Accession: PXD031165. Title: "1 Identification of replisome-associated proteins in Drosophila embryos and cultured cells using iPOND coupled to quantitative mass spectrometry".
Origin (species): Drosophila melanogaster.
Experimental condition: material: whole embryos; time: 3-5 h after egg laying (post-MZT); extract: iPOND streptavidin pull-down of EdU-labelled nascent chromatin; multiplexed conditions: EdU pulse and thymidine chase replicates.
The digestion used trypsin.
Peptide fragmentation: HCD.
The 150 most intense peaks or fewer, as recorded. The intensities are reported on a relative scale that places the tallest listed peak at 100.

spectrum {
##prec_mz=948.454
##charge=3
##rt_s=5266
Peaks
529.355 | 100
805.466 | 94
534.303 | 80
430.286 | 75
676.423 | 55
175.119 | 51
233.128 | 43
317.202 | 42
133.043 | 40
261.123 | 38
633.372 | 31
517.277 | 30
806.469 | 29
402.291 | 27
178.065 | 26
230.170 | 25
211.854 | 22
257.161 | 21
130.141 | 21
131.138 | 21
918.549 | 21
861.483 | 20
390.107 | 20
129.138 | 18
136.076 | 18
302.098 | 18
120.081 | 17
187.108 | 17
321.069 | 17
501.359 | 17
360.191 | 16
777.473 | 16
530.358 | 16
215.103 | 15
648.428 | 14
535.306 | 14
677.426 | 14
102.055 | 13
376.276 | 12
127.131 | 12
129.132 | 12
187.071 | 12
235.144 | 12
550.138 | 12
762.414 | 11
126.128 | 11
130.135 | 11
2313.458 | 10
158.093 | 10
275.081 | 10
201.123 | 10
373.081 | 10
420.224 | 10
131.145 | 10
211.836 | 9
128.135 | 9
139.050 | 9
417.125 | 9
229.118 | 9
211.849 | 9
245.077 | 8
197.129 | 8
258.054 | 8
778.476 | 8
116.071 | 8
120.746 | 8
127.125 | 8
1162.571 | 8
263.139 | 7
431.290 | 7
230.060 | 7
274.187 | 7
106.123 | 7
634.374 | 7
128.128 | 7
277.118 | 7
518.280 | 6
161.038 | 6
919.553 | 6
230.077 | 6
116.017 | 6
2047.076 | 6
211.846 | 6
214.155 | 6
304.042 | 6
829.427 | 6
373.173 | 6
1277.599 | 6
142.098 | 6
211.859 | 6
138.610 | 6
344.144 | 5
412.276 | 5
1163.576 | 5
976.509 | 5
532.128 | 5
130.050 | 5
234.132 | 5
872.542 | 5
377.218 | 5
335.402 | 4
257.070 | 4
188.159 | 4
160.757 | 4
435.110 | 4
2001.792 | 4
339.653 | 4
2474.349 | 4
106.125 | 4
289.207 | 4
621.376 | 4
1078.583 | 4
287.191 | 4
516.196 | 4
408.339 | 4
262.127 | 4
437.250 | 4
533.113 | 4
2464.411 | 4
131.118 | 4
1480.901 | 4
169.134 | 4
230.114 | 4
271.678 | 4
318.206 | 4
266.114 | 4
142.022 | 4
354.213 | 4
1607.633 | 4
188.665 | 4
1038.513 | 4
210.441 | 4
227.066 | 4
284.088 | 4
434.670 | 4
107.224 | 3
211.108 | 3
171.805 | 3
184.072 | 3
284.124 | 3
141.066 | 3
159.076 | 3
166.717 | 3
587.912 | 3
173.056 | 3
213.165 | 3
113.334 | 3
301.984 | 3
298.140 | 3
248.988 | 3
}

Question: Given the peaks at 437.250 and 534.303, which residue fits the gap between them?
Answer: The distance between the peaks is 97.053, which fits the residue mass of proline (P), 97.053.

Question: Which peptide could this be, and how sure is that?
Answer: [+229.1629]-SLVFEIC[+57.0215]C[+57.0215]NDVDGEDVEVPYVR
Probability: 99%

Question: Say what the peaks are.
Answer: 102.055 [imm(E)]; 120.081 [imm(F)]; 126.128 [tag reporter]; 127.125 [tag reporter]; 127.131 [tag reporter]; 128.128 [tag reporter]; 128.135 [tag reporter]; 129.132 [tag reporter]; 129.138 [tag reporter]; 130.135 [tag reporter]; 130.141 [tag reporter]; 131.138 [tag reporter]; 131.145 [tag reporter]; 133.043 [imm(C(cam))]; 136.076 [imm(Y)]; 158.093 [y1-17]; 159.076 [internal GE-28]; 169.134 [internal VP-28]; 173.056 [internal DG]; 175.119 [y1]; 187.071 [internal GE]; 187.108 [internal DV-28]; 197.129 [internal VP]; 201.123 [internal VE-28]; 211.108 [internal VE-18]; 215.103 [internal DV]; 227.066 [internal ED-18]; 229.118 [internal VE]; 230.077 [internal ND]; 230.170 [intact tag]; 233.128 [internal PY-28]; 234.132 [internal PY-28 isotope]; 235.144 [internal YV-28]; 245.077 [internal ED]; 257.161 [y2-17]; 261.123 [internal PY]; 262.127 [internal PY isotope]; 263.139 [internal YV]; 274.187 [y2]; 275.081 [internal C[+57.0215]N]; 277.118 [internal FE]; 284.088 [internal DGE-18]; 289.207 [a1]; 302.098 [internal DGE]; 317.202 [b1]; 318.206 [b1 isotope]; 321.069 [internal C[+57.0215]C[+57.0215]]; 344.144 [internal EDV]; 360.191 [internal VPY]; 390.107 [internal C[+57.0215]ND]; 402.291 [a2]; 412.276 [b2-18]; 417.125 [internal DGED]; 420.224 [y3-17]; 430.286 [b2]; 431.290 [b2 isotope]; 435.110 [internal C[+57.0215]C[+57.0215]N]; 437.250 [y3]; 501.359 [a3]; 517.277 [y4-17]; 518.280 [y4-17 isotope]; 529.355 [b3]; 530.358 [b3 isotope]; 534.303 [y4]; 535.306 [y4 isotope]; 550.138 [internal C[+57.0215]C[+57.0215]ND]; 633.372 [y5]; 634.374 [y5 isotope]; 648.428 [a4]; 676.423 [b4]; 677.426 [b4 isotope]; 762.414 [y6]; 777.473 [a5]; 778.476 [a5 isotope]; 805.466 [b5]; 806.469 [b5 isotope]; 861.483 [y7]; 918.549 [b6]; 919.553 [b6 isotope]; 976.509 [y8]; 1078.583 [b7]; 1162.571 [y10]; 1163.576 [y10 isotope]; 1277.599 [y11]

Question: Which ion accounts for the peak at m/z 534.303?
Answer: The peak at m/z 534.303 belongs to y4, i.e. the last 4 residues (PYVR), charge 1+.

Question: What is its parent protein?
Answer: E1 ubiquitin-activating enzyme (Uba1, Q8T0L3), residues 1166 to 1187.

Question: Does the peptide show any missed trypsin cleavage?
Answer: Missed cleavages: none.

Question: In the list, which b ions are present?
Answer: b1, b2, b3, b4, b5, b6 and b7.